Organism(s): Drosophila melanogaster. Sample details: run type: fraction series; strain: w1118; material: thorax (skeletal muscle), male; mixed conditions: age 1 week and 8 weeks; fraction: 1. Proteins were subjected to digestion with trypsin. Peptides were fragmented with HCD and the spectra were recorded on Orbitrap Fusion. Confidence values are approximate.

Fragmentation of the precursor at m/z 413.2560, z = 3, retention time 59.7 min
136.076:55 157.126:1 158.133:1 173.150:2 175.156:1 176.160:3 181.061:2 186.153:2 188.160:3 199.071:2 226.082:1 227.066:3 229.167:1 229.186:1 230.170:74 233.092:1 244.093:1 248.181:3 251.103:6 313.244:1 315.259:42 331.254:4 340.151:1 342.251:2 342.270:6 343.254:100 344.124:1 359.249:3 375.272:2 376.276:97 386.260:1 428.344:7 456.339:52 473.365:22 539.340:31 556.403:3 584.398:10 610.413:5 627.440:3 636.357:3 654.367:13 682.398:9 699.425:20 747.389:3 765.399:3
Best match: [+229.1629]-IGIADYK[+229.1629]
P(correct): 70%
Alternatives: [+229.1629]-IIGADYK[+229.1629] - 15%
Marked peaks, taking the likeliest candidate: 136.076: imm. Y, 230.170: tag ion, 315.259: a1, 343.254: b1, 359.249: y1-NH3, 376.276: y1, 539.340: y2, 556.403: a4, 584.398: b4, 636.357: y3-H2O, 654.367: y3, 699.425: b5